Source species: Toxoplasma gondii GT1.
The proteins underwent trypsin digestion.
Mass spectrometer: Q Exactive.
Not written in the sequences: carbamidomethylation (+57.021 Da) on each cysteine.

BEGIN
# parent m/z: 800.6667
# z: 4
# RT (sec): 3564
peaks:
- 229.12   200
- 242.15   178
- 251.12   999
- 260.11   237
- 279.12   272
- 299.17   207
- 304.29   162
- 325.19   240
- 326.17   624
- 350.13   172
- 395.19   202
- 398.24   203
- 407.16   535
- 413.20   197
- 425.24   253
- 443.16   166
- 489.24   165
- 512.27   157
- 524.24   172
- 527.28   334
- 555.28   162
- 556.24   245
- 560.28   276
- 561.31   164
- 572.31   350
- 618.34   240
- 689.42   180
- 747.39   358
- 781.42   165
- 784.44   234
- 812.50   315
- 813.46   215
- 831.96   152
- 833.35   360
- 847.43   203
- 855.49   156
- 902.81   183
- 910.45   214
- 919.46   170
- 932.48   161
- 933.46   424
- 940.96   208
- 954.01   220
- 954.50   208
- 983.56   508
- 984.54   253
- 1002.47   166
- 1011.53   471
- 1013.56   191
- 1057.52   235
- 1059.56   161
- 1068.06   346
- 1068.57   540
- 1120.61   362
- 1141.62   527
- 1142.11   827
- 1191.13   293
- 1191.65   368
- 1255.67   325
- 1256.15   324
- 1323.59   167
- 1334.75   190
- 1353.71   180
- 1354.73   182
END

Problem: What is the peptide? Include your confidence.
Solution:
#1 FMQSPVEVFIDDESKLTLHGLLQYYVK	high

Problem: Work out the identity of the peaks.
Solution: y4 572.31; y6 813.46; y8 983.56; y9 1120.61; y11 1334.75; y16^2 954.01; y17^2 1011.53; y18^2 1068.06; y19^2 1141.62; y20^2 1191.13; y21^2 1255.67; y23^2 1353.71; y23^3 902.81; b2 279.12; b16^2 933.46; y4-17 555.28; y18-17^2 1059.56; a2 251.12; PVE internal 326.17; SPVE internal 413.20; PVEV internal 425.24; y19^2 iso1 1142.11

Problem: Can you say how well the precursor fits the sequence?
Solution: Calculation gives m/z 800.6651, hence an error of +2.1 ppm.

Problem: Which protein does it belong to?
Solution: RNA helicase (TGGT1_216860, A0A125YNR1), residues 250 to 276.